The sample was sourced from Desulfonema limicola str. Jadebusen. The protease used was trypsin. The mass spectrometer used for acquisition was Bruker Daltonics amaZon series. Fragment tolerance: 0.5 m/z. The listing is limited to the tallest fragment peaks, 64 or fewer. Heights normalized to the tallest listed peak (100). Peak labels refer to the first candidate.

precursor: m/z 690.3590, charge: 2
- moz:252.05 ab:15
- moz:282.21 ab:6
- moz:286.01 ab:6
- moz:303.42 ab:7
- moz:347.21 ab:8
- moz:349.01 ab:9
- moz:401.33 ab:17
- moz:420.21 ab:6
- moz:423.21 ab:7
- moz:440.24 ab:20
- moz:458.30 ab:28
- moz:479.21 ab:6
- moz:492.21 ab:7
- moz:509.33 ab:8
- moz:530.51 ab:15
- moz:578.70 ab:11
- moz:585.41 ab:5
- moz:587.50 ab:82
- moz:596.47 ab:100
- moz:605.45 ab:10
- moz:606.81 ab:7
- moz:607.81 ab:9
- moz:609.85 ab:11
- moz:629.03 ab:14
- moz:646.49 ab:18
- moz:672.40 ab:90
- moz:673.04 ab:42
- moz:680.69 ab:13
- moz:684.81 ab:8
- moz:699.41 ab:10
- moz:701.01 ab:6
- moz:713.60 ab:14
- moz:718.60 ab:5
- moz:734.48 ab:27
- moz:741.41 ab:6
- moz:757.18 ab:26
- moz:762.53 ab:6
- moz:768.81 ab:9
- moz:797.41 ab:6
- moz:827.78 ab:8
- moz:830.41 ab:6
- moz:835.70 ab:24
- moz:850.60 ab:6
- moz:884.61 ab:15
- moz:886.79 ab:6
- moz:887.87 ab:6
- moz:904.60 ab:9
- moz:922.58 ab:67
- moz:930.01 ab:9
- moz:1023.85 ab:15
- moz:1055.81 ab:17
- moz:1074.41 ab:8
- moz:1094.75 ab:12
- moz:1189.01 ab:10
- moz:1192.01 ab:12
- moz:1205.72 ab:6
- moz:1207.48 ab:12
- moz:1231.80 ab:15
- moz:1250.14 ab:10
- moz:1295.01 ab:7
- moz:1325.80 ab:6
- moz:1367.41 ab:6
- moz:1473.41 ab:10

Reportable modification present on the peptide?
No, there is none to report.

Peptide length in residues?
13 amino acid residues.

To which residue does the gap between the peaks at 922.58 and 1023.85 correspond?
For a gap of 101.27, the match is threonine (T), with residue mass 101.05.

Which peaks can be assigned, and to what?
y3 = 401.33, y4 = 530.51, y5 = 587.50, y6 = 734.48, y7 = 835.70, y8 = 922.58, y9 = 1023.85, y10 = 1094.75, y11 = 1192.01, y11²⁺ = 596.47, b5 = 458.30, b7 = 646.49, b9 = 850.60, b12 = 1205.72, y8-H2O = 904.60, y12-NH3 = 1231.80, b5-H2O = 440.24

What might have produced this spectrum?
MGPATSTFGEILR
Estimated probability: 99%
Not ruled out: -